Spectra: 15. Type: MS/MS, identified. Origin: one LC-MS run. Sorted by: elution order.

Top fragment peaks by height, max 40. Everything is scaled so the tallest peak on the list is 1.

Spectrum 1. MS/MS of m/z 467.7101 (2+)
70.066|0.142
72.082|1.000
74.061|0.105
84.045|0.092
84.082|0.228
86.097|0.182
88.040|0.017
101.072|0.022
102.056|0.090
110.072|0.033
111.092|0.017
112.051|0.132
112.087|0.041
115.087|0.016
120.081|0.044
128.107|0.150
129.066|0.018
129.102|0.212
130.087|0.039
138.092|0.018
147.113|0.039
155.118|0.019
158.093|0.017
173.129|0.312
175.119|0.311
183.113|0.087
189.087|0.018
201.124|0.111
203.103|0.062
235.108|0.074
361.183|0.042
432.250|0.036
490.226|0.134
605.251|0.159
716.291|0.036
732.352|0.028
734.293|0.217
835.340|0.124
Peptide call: VTEDEADR (99%)
Protein's organism: Leishmania mexicana
Matched peaks: 72.082 [immonium V], 74.061 [immonium T], 84.045 [immonium E-H2O], 88.040 [immonium D], 102.056 [immonium E], 112.087 [immonium R-NH3], 158.093 [y1-NH3], 173.129 [a2], 175.119 [y1], 183.113 [b2-H2O], 201.124 [b2], 361.183 [y3], 490.226 [y4], 605.251 [y5], 716.291 [y6-H2O], 734.293 [y6], 835.340 [y7]

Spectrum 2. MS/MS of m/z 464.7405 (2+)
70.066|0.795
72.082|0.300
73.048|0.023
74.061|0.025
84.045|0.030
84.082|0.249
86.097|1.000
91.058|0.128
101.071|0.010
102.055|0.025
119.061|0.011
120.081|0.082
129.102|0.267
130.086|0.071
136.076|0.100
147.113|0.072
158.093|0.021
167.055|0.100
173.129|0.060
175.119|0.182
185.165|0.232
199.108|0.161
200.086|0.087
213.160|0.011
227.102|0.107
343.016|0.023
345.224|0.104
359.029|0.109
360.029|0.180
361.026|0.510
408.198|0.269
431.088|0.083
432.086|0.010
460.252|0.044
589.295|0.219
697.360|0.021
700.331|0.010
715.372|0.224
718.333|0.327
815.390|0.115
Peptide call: IPEEDVAR (99%)
Protein's organism: Leishmania mexicana
Matched peaks: 70.066 [immonium P], 72.082 [immonium V], 84.045 [immonium E-H2O], 86.097 [immonium L/I], 102.055 [immonium E], 158.093 [y1-NH3], 175.119 [y1], 199.108 [internal PE-CO], 227.102 [internal PE], 345.224 [y3], 408.198 [y7²⁺], 460.252 [y4], 589.295 [y5], 700.331 [y6-H2O], 718.333 [y6], 815.390 [y7]

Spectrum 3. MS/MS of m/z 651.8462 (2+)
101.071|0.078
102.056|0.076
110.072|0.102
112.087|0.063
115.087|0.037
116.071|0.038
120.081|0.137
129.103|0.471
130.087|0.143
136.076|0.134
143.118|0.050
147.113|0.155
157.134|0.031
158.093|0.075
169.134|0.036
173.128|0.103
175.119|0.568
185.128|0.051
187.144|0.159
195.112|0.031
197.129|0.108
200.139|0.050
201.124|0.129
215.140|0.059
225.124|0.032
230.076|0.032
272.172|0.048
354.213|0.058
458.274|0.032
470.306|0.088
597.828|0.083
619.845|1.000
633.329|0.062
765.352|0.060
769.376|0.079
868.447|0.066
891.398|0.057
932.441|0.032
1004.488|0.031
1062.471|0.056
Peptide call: TLRDM[+15.9949]AEVPVR (90%)
Protein's organism: Leishmania mexicana
Matched peaks: 102.056 [immonium E], 112.087 [immonium R-NH3], 158.093 [y1-NH3], 175.119 [y1], 187.144 [a2], 197.129 [b2-H2O], 215.140 [b2], 354.213 [b3-NH3], 470.306 [y4], 619.845 [p-CH4SO²⁺], 868.447 [y8-CH4SO], 932.441 [b8]

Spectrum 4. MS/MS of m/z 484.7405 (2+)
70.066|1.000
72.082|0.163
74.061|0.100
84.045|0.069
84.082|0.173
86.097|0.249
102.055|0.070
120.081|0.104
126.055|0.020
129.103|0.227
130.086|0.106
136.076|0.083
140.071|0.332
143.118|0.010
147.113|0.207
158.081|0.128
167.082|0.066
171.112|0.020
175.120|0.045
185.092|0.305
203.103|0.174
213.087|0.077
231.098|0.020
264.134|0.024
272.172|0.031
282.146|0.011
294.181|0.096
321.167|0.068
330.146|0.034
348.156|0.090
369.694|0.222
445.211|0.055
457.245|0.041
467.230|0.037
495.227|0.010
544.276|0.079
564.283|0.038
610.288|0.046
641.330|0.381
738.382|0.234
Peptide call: ETPPSYFK (99%)
Protein's organism: Leishmania mexicana
Matched peaks: 70.066 [immonium P], 74.061 [immonium T], 84.045 [immonium E-H2O], 84.082 [immonium K-NH3], 102.055 [a1], 120.081 [immonium F], 129.103 [y1-H2O], 130.086 [y1-NH3], 136.076 [immonium Y], 147.113 [y1], 167.082 [internal PS-H2O], 185.092 [internal PS], 203.103 [a2], 213.087 [b2-H2O], 231.098 [b2], 264.134 [internal PPS-H2O], 282.146 [internal PPS], 294.181 [y2], 321.167 [y5²⁺], 330.146 [internal PSY-H2O], 348.156 [internal PSY], 369.694 [y6²⁺], 445.211 [internal PPSY], 457.245 [y3], 495.227 [internal PSYF], 544.276 [y4], 641.330 [y5], 738.382 [y6]

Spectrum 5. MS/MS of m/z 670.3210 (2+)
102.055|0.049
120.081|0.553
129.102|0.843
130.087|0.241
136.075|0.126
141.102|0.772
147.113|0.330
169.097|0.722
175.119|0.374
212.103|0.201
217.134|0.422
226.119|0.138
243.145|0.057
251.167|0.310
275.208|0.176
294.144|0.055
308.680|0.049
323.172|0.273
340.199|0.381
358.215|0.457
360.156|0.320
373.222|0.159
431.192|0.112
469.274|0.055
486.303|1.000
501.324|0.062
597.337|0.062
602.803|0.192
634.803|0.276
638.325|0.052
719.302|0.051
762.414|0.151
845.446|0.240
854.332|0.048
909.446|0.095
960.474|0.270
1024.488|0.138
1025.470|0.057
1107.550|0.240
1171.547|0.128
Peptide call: APFDM[+15.9949]FEPNKK (99%)
Protein's organism: Leishmania mexicana
Matched peaks: 102.055 [immonium E], 120.081 [immonium F], 129.102 [y1-H2O], 130.087 [y1-NH3], 141.102 [a2], 147.113 [y1], 169.097 [b2], 212.103 [internal PN], 243.145 [internal NK], 275.208 [y2], 340.199 [internal PNK], 360.156 [internal PFD], 431.192 [b4], 469.274 [y4-NH3], 486.303 [y4], 597.337 [y5-H2O], 602.803 [y10-CH4SO²⁺], 634.803 [y10²⁺], 638.325 [p-CH4SO²⁺], 762.414 [y6], 845.446 [y7-CH4SO], 854.332 [b7], 909.446 [y7], 960.474 [y8-CH4SO], 1107.550 [y9-CH4SO], 1171.547 [y9]

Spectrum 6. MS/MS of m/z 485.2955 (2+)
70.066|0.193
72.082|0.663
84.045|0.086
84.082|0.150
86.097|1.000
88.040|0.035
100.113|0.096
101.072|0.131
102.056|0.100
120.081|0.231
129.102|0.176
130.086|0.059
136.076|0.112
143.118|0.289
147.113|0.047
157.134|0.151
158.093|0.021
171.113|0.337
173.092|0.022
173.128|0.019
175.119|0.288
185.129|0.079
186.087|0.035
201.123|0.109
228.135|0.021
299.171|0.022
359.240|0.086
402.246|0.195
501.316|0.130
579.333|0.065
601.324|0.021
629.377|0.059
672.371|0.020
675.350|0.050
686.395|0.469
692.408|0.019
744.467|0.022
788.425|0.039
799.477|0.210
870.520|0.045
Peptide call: VALGQVGAVR (99%)
Protein's organism: Leishmania mexicana
Matched peaks: 72.082 [immonium V], 84.045 [immonium Q-NH3], 86.097 [immonium L/I], 101.072 [immonium Q], 143.118 [a2], 157.134 [internal AL-CO], 158.093 [y1-NH3], 171.113 [b2], 175.119 [y1], 185.129 [internal AL], 186.087 [internal GQ], 228.135 [internal QV], 299.171 [internal LGQ], 402.246 [y4], 501.316 [y5], 629.377 [y6], 686.395 [y7], 799.477 [y8], 870.520 [y9]

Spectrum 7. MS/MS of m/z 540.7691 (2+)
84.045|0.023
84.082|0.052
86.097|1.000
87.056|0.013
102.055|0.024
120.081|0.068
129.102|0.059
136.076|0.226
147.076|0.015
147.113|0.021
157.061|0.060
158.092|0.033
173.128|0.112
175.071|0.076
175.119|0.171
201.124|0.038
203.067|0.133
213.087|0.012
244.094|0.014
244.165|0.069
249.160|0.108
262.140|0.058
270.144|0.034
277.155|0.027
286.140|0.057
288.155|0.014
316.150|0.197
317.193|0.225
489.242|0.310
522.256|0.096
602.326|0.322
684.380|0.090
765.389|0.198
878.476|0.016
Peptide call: SDLYIGDAAR (99%)
Protein's organism: Leishmania mexicana
Matched peaks: 86.097 [immonium L/I], 136.076 [immonium Y], 158.092 [y1-NH3], 175.071 [a2], 175.119 [y1], 203.067 [b2], 244.094 [internal GDA], 249.160 [internal LY-CO], 277.155 [internal LY], 286.140 [internal IGD], 288.155 [a3], 316.150 [b3], 317.193 [y3], 489.242 [y5], 602.326 [y6], 765.389 [y7], 878.476 [y8]

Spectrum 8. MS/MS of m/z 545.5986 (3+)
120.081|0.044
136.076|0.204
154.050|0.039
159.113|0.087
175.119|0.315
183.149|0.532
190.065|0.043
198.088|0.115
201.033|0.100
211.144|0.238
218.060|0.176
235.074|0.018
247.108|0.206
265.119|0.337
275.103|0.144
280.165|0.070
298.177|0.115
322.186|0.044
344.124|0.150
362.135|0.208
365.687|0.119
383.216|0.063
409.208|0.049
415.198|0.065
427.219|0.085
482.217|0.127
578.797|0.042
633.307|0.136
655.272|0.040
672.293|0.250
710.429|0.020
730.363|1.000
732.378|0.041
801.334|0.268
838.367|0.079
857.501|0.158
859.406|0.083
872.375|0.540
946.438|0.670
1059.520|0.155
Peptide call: EYSVPLSEPSYAHR (99%)
Matched peaks: 136.076 [immonium Y], 175.119 [y1], 183.149 [internal PL-CO], 211.144 [internal PL], 265.119 [a2], 275.103 [b2-H2O], 280.165 [internal PLS-H2O], 298.177 [internal PLS], 362.135 [b3-H2O], 365.687 [y6²⁺], 383.216 [y3], 427.219 [internal PLSE], 578.797 [y10²⁺], 633.307 [y5], 730.363 [y6], 859.406 [y7], 946.438 [y8], 1059.520 [y9]

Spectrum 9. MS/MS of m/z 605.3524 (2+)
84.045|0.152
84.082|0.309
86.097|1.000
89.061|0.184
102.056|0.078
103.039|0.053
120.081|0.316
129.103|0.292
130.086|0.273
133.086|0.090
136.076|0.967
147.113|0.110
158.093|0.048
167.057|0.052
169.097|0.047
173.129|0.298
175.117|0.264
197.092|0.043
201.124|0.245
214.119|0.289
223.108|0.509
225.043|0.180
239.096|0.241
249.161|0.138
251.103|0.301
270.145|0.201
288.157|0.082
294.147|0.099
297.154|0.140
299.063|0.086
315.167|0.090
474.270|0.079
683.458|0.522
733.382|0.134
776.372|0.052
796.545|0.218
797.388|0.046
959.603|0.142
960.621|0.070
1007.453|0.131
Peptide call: SYYIGLIRPK (90%)
Protein's organism: Leishmania mexicana
Matched peaks: 84.082 [immonium K-NH3], 86.097 [immonium L/I], 129.103 [y1-H2O], 130.086 [y1-NH3], 136.076 [immonium Y], 147.113 [y1], 223.108 [a2], 251.103 [b2], 683.458 [y6], 796.545 [y7], 959.603 [y8]

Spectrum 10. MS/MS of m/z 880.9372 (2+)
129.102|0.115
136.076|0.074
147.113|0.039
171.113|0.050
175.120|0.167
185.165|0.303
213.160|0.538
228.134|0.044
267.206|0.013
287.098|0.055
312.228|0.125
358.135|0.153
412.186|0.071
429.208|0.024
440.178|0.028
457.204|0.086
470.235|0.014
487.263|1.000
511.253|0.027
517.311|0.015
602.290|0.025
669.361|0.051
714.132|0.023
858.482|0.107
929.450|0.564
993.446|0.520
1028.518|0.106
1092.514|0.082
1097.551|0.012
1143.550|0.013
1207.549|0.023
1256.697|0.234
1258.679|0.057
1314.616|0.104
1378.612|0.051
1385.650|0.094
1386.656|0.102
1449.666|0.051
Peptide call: VLVAGNDVPFM[+15.9949]DPNTR (99%)
Protein's organism: Leishmania mexicana
Matched peaks: 171.113 [internal VA], 175.120 [y1], 185.165 [a2], 213.160 [b2], 228.134 [internal VAG], 287.098 [internal GND], 312.228 [b3], 358.135 [internal AGND], 470.235 [y4-NH3], 487.263 [y4], 602.290 [y5], 669.361 [b7], 929.450 [y8-CH4SO], 993.446 [y8], 1028.518 [y9-CH4SO], 1092.514 [y9], 1143.550 [y10-CH4SO], 1207.549 [y10], 1314.616 [y12-CH4SO], 1378.612 [y12], 1385.650 [y13-CH4SO], 1386.656 [y13-CH4SO+i]

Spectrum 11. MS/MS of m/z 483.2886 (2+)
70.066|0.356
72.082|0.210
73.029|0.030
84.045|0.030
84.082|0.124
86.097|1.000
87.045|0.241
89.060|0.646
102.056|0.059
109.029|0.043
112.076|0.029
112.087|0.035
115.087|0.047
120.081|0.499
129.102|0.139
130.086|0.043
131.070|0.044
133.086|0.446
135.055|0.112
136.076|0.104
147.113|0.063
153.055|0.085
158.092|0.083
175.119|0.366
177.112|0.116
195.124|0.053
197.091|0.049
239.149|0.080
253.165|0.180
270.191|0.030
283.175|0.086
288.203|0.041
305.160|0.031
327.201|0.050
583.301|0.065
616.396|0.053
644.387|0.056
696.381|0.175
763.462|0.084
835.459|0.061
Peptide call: IRLNFFR (98%)
Protein's organism: Leishmania mexicana
Matched peaks: 86.097 [immonium L/I], 112.087 [immonium R-NH3], 120.081 [immonium F], 158.092 [y1-NH3], 175.119 [y1], 253.165 [b2-NH3], 270.191 [b2], 305.160 [y2-NH3], 583.301 [y4], 616.396 [a5], 644.387 [b5], 696.381 [y5], 835.459 [y6-NH3]

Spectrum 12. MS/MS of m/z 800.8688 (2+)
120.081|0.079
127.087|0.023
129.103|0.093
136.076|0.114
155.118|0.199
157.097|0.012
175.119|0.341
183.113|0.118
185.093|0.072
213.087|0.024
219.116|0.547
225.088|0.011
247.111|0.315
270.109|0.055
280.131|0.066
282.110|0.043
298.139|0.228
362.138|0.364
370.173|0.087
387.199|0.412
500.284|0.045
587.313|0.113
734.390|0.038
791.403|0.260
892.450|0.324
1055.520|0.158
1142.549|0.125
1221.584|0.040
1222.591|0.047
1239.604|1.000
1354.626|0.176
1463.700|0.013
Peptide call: M[+15.9949]VDPSYTGFSIPDR (99%)
Protein's organism: Leishmania mexicana
Matched peaks: 120.081 [immonium F], 136.076 [immonium Y], 157.097 [internal PS-CO], 175.119 [y1], 183.113 [b2-CH4SO], 185.093 [internal PS], 213.087 [internal DP], 219.116 [a2], 247.111 [b2], 298.139 [b3-CH4SO], 362.138 [b3], 370.173 [y3-NH3], 387.199 [y3], 500.284 [y4], 587.313 [y5], 734.390 [y6], 791.403 [y7], 892.450 [y8], 1055.520 [y9], 1142.549 [y10], 1221.584 [y11-H2O], 1222.591 [y11-H2O+i], 1239.604 [y11], 1354.626 [y12]

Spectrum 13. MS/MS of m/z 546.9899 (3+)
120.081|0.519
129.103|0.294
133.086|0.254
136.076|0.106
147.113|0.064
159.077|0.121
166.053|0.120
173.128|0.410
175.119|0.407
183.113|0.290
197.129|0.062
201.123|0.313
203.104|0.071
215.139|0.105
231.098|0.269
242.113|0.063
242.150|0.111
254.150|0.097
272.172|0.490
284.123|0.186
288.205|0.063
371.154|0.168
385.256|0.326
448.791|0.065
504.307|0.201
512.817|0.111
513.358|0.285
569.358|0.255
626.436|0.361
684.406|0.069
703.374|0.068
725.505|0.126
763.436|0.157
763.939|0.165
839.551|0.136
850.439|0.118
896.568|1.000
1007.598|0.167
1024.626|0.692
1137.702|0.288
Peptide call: ISATELQGNVLKLPR (99%)
Protein's organism: Leishmania mexicana
Matched peaks: 159.077 [internal SA], 173.128 [a2], 175.119 [y1], 183.113 [b2-H2O], 201.123 [b2], 203.104 [internal TE-CO], 231.098 [internal TE], 242.150 [internal LQ], 254.150 [b3-H2O], 272.172 [y2], 385.256 [y3], 448.791 [y8²⁺], 504.307 [y9-NH3²⁺], 512.817 [y9²⁺], 569.358 [y10²⁺], 626.436 [y5], 684.406 [b13²⁺], 725.505 [y6], 763.436 [y14²⁺], 763.939 [y14²⁺+i], 839.551 [y7], 896.568 [y8], 1007.598 [y9-NH3], 1024.626 [y9], 1137.702 [y10]

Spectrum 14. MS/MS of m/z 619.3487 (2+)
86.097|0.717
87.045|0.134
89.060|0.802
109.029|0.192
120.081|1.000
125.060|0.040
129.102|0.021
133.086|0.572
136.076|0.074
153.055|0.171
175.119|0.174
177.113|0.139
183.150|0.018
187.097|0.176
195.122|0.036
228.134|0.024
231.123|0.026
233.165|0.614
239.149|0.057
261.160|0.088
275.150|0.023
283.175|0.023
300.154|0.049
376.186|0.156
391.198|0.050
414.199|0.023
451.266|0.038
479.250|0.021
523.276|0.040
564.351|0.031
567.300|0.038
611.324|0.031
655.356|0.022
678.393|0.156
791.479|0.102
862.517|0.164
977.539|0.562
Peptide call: FIDAINLYLR (99%)
Protein's organism: Leishmania mexicana
Matched peaks: 86.097 [immonium L/I], 120.081 [immonium F], 136.076 [immonium Y], 175.119 [y1], 228.134 [internal IN], 233.165 [a2], 261.160 [b2], 300.154 [internal IDA], 376.186 [b3], 391.198 [internal NLY], 414.199 [internal DAIN], 451.266 [y3], 564.351 [y4], 678.393 [y5], 791.479 [y6], 862.517 [y7], 977.539 [y8]

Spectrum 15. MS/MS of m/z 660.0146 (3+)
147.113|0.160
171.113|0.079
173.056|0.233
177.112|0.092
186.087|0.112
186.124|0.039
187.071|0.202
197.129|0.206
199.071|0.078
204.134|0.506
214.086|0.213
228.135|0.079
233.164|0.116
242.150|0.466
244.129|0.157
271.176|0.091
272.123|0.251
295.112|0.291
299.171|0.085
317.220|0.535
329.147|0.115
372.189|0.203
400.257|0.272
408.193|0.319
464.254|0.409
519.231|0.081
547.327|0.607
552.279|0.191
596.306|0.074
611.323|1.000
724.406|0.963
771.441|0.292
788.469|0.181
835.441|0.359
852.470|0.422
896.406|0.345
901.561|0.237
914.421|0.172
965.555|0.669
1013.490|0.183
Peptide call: DGVGAGLGETGVLQIFM[+15.9949]IGK (99%)
Protein's organism: Leishmania mexicana
Matched peaks: 147.113 [y1], 171.113 [internal GL], 173.056 [b2], 186.087 [internal GAG], 186.124 [y2-H2O], 187.071 [internal GE], 204.134 [y2], 228.135 [internal VGA], 242.150 [internal LQ], 244.129 [a3], 272.123 [b3], 295.112 [internal FM[+15.9949]], 299.171 [internal GAGL], 317.220 [y3], 329.147 [b4], 400.257 [y4-CH4SO], 408.193 [internal IFM[+15.9949]], 464.254 [y4], 547.327 [y5-CH4SO], 552.279 [b7-H2O], 611.323 [y5], 724.406 [y6], 788.469 [y7-CH4SO], 835.441 [y7-NH3], 852.470 [y7], 896.406 [b11-H2O], 914.421 [b11], 965.555 [y8], 1013.490 [b12]

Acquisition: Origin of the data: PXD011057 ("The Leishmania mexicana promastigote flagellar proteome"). This sample is of Leishmania mexicana MHOM/GT/2001/U1103 origin. Digestion: trypsin. Analysis was carried out on Q Exactive.